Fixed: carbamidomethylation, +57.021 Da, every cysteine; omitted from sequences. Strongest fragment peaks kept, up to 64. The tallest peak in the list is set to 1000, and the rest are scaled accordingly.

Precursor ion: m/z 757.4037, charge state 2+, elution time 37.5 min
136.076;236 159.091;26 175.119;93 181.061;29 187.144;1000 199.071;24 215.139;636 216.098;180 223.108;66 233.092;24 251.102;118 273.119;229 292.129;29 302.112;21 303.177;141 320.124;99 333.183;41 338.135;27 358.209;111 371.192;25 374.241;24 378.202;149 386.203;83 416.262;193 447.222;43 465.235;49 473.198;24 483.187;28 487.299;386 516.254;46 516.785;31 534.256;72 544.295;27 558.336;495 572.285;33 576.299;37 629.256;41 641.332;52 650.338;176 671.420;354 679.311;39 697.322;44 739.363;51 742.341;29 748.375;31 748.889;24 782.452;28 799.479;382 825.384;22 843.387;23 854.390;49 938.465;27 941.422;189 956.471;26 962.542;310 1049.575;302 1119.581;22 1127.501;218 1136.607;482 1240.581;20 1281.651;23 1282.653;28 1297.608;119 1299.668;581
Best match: TIYSSYQLAALQR, probability 99%
Theoretical neutral mass: 1512.7936 Da; Cleavages seen: 11 of 12; Order not fixed by the main ion series: T1-I2
Labelled peaks:
136.076;236 [Y immonium] 159.091;26 [n/a] 175.119;93 [y1] 181.061;29 [n/a] 187.144;1000 [a2] 199.071;24 [n/a] 215.139;636 [b2] 216.098;180 [n/a] 223.108;66 [internal YS-CO] 233.092;24 [internal YS-H2O] 251.102;118 [internal YS] 273.119;229 [n/a] 292.129;29 [internal YQ] 302.112;21 [n/a] 303.177;141 [y2] 320.124;99 [internal YSS-H2O] 333.183;41 [n/a] 338.135;27 [internal YSS] 358.209;111 [n/a] 371.192;25 [n/a] 374.241;24 [n/a] 378.202;149 [b3] 386.203;83 [n/a] 416.262;193 [y3] 447.222;43 [b4-H2O] 465.235;49 [b4] 473.198;24 [n/a] 483.187;28 [n/a] 487.299;386 [y4] 516.254;46 [n/a] 516.785;31 [n/a] 534.256;72 [b5-H2O] 544.295;27 [n/a] 558.336;495 [y5] 572.285;33 [n/a] 576.299;37 [n/a] 629.256;41 [n/a] 641.332;52 [y11-H2O^2] 650.338;176 [y11^2] 671.420;354 [y6] 679.311;39 [n/a] 697.322;44 [b6-H2O] 739.363;51 [n/a] 742.341;29 [n/a] 748.375;31 [n/a] 748.889;24 [precursor-NH3^2] 782.452;28 [y7-NH3] 799.479;382 [y7] 825.384;22 [b7-H2O] 843.387;23 [b7] 854.390;49 [n/a] 938.465;27 [b8-H2O] 941.422;189 [n/a] 956.471;26 [b8] 962.542;310 [y8] 1049.575;302 [y9] 1119.581;22 [y10-NH3] 1127.501;218 [n/a] 1136.607;482 [y10] 1240.581;20 [n/a] 1281.651;23 [y11-H2O] 1282.653;28 [y11-NH3] 1297.608;119 [n/a] 1299.668;581 [y11]
Likely also present: SQGLWSDYSDNLK (2+, m/z 756.85): 216.098 b2; 273.119 b3; 374.241 y3; 386.203 b4; 572.285 b5; 576.299 y5; 739.363 y6; 854.390 y7; 941.422 y8; 1127.501 y9; 1240.581 y10; 1297.608 y11

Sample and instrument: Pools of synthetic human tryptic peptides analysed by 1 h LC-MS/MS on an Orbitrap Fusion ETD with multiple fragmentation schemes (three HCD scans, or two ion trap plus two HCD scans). Recorded for this sample: run type: standard. Ion dissociation was performed by HCD. These are synthetic peptides, not a digest.